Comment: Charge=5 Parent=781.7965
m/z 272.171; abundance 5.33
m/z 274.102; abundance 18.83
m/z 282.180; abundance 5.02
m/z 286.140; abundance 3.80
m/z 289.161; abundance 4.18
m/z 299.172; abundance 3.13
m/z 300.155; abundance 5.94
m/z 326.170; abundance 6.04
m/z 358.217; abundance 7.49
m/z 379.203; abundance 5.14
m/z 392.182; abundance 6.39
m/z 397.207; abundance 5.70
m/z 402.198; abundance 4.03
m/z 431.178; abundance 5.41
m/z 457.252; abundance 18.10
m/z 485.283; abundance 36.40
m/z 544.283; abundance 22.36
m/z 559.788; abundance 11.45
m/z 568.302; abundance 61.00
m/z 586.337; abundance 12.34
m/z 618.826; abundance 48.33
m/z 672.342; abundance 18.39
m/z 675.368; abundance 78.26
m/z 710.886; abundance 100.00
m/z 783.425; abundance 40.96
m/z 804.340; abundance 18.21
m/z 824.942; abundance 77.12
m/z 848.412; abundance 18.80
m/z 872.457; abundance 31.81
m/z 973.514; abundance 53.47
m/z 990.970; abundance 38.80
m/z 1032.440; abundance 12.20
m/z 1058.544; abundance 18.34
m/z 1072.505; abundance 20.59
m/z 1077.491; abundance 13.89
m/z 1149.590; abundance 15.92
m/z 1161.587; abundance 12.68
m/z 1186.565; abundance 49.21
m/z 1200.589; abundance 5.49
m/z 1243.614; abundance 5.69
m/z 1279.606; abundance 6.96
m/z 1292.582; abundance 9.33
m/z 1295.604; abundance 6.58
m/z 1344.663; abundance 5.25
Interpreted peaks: 568.302 (y11++); 379.203 (y11+++); 618.826 (y12++ +T); 675.368 (y13++ +I); 710.886 (y14++ +A); 824.942 (y16++ +DI); 402.198 (b4+); 1077.491 (b10+); 1292.582 (b12+ +SQ); 848.412 (b15++ +KFQ); 990.970 (b18++ +IGD); 1072.505 (b19++ +Y); 1186.565 (b21++ +LD); 559.788 (y11-NH3++); 274.102 (internal GTD); 286.140 (internal IGD); 299.172 (internal QIG); 300.155 (internal DIA); 392.182 (internal DYL)
Proposed sequence: KGTDDSMTLQSQKFQIGDYLDIAITPPNRAPPSSGR
Confidence: good, 90%
Elemental formula: C168H270N48O57S
Precursor error: +0.9 ppm
Explained intensity: 60%
Bond coverage: 12 of 35

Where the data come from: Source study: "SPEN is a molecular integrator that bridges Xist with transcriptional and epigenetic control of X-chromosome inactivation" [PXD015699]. In terms of species, the sample is from Mus musculus. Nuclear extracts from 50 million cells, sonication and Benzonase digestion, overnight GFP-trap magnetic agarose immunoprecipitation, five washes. Recorded for this sample: material: nuclear extract; extract: GFP-trap immunoprecipitate. Protein cleavage by trypsin. How were the spectra acquired? On Q Exactive HF-X, using HCD.